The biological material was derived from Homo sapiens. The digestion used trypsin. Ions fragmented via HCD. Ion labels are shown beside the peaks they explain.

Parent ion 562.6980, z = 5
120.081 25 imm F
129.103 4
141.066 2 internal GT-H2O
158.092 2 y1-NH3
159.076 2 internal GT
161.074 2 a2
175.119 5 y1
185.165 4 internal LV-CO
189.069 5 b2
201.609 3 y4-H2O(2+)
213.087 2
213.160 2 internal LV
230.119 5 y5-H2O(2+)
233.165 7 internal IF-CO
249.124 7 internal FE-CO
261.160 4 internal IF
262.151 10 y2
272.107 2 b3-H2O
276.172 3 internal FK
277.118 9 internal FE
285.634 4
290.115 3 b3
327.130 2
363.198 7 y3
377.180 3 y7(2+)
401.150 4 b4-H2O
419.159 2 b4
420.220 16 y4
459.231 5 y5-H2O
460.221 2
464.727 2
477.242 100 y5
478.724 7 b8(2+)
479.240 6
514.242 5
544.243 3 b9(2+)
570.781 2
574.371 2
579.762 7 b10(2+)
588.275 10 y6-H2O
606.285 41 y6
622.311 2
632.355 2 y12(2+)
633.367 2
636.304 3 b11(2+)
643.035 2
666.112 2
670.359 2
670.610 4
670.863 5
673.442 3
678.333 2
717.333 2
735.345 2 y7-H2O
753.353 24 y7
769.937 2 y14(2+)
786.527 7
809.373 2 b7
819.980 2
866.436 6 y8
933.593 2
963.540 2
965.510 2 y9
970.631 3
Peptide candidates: {"MGTEPRHFMAIFKGKLVIFEGGTSR": "99%"}
Molecular formula: C127H201N35O33S2
Monoisotopic mass: 2808.4567 Da
Error: -1.1 ppm
Source protein: Advillin (AVIL, O75366)
Residues: 478-502
Stretches of unproven order: M1-G2, P5-H7, F12-K13, G14-L16